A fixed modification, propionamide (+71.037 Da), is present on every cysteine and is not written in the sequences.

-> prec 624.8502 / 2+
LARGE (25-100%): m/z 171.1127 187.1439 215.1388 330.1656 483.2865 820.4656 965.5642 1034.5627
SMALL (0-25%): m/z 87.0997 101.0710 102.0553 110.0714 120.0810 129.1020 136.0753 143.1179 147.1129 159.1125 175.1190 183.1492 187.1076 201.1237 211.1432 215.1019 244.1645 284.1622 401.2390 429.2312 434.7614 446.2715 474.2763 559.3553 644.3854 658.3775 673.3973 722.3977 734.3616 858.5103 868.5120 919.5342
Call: TLDVFNITVAR, 99%
PTMs: none | Precursor mass error: -1.2 ppm | Bond coverage: 7 of 10 | Precursor neutral mass: 1247.686 Da
Annotated peaks:
  120.0810 imm. F
  143.1179 int. VA-CO
  171.1127 int. VA
  175.1190 y(1)
  187.1076 int. DV-CO
  187.1439 a(2)
  201.1237 int. TV
  215.1019 int. DV
  215.1388 b(2)
  330.1656 b(3)
  401.2390 a(4)
  429.2312 b(4)
  446.2715 y(4)
  559.3553 y(5)
  673.3973 y(6)
  820.4656 y(7)
  919.5342 y(8)
  1034.5627 y(9)

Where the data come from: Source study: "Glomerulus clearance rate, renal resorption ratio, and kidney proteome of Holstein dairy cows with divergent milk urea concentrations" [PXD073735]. The sample was obtained from Bos taurus. Sample details: strain: German Holstein; material: kidney cortex and medulla; medium: total mixed ration, 15% crude protein. The proteins underwent trypsin digestion. Data acquired on Q Exactive HF.